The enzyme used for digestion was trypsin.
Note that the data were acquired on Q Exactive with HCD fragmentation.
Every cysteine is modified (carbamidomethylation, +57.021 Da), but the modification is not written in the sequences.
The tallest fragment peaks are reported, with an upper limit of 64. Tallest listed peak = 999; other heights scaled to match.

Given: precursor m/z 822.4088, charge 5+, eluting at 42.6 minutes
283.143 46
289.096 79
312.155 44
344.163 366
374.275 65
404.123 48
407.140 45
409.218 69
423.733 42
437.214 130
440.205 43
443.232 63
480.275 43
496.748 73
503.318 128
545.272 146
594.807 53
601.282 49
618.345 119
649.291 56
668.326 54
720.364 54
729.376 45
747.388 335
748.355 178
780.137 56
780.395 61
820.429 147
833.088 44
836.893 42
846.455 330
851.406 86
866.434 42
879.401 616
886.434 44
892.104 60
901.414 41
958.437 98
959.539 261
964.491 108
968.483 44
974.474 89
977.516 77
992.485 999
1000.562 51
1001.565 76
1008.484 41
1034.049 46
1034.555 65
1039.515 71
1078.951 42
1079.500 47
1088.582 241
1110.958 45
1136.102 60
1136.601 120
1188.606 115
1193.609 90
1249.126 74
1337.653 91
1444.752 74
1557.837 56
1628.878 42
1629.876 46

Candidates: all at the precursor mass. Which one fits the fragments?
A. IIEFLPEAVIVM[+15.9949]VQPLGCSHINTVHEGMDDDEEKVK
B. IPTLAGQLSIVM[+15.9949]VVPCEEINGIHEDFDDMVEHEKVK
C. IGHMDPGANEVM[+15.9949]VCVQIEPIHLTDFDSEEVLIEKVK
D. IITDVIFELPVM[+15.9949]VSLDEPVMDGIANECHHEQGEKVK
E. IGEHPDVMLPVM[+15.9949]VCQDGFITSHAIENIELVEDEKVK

E = IGEHPDVMLPVM[+15.9949]VCQDGFITSHAIENIELVEDEKVK.

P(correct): 0.99
Annotation: 289.10 is int(CQ); 312.16 is int(PDV); 344.16 is int(PVM[+15.9949]); 374.28 is y3; 404.12 is int(CQD); 407.14 is int(M[+15.9949]VC); 409.22 is a4; 423.73 is y7^2+; 437.21 is b4; 440.21 is b8^2+; 443.23 is int(PVM[+15.9949]V); 480.28 is y8^2+; 496.75 is b9^2+; 503.32 is y4; 545.27 is b10^2+; 594.81 is b11^2+; 618.35 is y5; 649.29 is b6; 668.33 is b12^2+; 720.36 is a7; 729.38 is y6-18; 747.39 is y6; 748.36 is b7; 846.46 is y7; 851.41 is a8; 879.40 is b8; 892.10 is y23^3+; 959.54 is y8; 964.49 is a9; 974.47 is b9-18; 977.52 is y17^2+; 992.49 is b9; 1034.05 is y18^2+; 1034.56 is y18^2+ M+1; 1039.52 is y27^3+; 1088.58 is y9; 1136.10 is y20^2+; 1136.60 is y20^2+ M+1; 1188.61 is b11; 1193.61 is y21^2+; 1249.13 is y22-17^2+; 1337.65 is y23^2+; 1444.75 is y12; 1557.84 is y13; 1628.88 is y14; 1629.88 is y14 M+1